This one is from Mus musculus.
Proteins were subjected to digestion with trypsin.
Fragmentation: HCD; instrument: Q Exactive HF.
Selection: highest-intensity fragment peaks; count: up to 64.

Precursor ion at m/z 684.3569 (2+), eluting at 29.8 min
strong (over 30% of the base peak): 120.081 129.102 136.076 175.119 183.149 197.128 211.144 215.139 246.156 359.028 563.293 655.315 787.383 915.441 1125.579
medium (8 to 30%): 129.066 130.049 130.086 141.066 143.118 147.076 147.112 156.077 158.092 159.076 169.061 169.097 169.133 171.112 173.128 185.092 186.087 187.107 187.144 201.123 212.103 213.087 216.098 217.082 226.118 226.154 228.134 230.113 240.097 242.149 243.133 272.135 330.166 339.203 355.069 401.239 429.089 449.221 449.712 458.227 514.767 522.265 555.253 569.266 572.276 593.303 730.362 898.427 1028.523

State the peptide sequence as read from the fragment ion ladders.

Charge 2+ and m/z 684.3569 put the neutral mass of the precursor at 1366.699 Da.

y ladder (C-terminus first), start = water + proton (19.018):
y1 175.119: +156.101 = R
y2 246.156: +71.037 = A
y4 522.265: +276.109 = a gap that could be E + F
y5 593.303: +71.038 = A
y6 730.362: +137.059 = H
y7 787.383: +57.021 = G
y8 915.441: +128.058 = Q
y9 1028.523: +113.082 = L/I
y10 1125.579: +97.056 = P
The last y ion falls 242.13 short of MH+, which corresponds to a gap that could be E + L/I, or K + N

These steps get as far as <242.13>PLQGHA<276.109>AR, leaving the gaps open. I and L are not distinguished.

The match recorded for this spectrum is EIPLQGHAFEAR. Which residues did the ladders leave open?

242.13 = EI (calculated 242.127)
276.109 = FE (calculated 276.111)
The whole peptide comes to 1366.699 Da, against 1366.699 measured.

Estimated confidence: secure
Marked peaks:
- 563.293: y10++
- 215.139: a2
- 183.149: int. IP-CO
- 175.119: y1
- 787.383: y7
- 120.081: immonium F
- 246.156: y2
- 211.144: int. IP
- 915.441: y8
- 1125.579: y10
- 339.203: int. PLQ
- 449.712: y8-NH3++
- 243.133: b2
- 593.303: y5
- 514.767: y9++
- 186.087: int. QG
- 458.227: y8++
- 730.362: y6
- 522.265: y4
- 1028.523: y9
- 449.221: y8-H2O++
- 242.149: int. LQ
- 158.092: y1-NH3